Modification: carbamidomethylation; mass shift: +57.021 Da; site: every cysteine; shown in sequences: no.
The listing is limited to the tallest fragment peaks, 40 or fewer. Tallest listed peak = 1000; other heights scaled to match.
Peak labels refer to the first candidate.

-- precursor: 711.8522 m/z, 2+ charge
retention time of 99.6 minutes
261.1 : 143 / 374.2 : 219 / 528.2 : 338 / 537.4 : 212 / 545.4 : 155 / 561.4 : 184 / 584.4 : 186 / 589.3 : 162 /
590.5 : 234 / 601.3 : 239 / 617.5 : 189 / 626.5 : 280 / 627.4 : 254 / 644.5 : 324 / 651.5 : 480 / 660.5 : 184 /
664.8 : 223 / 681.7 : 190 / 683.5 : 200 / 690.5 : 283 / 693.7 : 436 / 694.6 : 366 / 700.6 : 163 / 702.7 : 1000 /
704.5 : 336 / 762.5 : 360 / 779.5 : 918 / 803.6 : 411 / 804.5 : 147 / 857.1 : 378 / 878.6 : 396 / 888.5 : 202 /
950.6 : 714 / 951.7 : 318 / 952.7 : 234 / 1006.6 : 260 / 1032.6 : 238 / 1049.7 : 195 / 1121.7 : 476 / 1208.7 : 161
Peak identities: 537.4 y4 | 651.5 y5 +N | 779.5 y6 +Q | 878.6 y7 +V | 1006.6 y8 +Q | 1121.7 y9 +D | 561.4 y9++ | 545.4 b4 | 644.5 b5 +V | 1049.7 b8 +QNY | 762.5 y6-NH3 | 1032.6 b8-NH3 | 702.7 p-H2O++
Putative peptide: [+26.0157]-QFDQVQNYINK
Certainty: 0.75
Observed mass: 1421.690 Da

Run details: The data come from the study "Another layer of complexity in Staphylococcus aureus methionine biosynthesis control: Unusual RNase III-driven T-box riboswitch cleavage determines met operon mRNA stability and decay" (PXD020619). organism=Staphylococcus aureus subsp. aureus str. Newman. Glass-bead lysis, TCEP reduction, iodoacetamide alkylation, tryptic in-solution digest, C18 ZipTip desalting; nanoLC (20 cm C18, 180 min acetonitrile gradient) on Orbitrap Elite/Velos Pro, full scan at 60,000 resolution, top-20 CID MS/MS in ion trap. The peptides come from proteins digested with trypsin. The spectra were recorded with CID fragmentation. Low-resolution MS/MS; allow 0.5 m/z on fragment masses.